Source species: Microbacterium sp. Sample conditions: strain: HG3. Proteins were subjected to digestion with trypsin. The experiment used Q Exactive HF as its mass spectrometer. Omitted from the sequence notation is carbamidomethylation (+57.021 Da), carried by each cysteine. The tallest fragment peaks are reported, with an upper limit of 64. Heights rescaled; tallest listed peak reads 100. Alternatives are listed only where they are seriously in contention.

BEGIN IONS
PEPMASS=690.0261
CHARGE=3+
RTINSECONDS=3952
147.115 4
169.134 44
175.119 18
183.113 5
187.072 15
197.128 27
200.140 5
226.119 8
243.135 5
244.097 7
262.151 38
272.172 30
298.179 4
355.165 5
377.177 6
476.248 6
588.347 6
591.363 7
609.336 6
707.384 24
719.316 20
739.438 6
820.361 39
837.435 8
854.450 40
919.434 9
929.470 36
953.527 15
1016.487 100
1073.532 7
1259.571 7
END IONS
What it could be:
* QHAVSLAFVVPVTGTCEPR - near certain
Theoretical neutral mass: 2067.0571 Da; Error: -0.3 ppm; Explained intensity: 68%; Bond coverage: 9 of 18; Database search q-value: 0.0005; Precursor neutral mass: 2067.056 Da
Assigned peaks: 169.134 [internal VP-CO]; 175.119 [y1]; 197.128 [internal VP]; 272.172 [y2]; 298.179 [internal PVT]; 707.384 [b7]; 719.316 [y6]; 820.361 [y7]; 837.435 [b8-NH3]; 854.450 [b8]; 919.434 [y8]; 953.527 [b9]; 1016.487 [y9]
Apparently also in the isolation window: QVLEGVIAGEGSPQEVVDSR (3+), giving 262.151 [y2]; 377.177 [y3]; 476.248 [y4]; 739.438 [b7]; 929.470 [y8]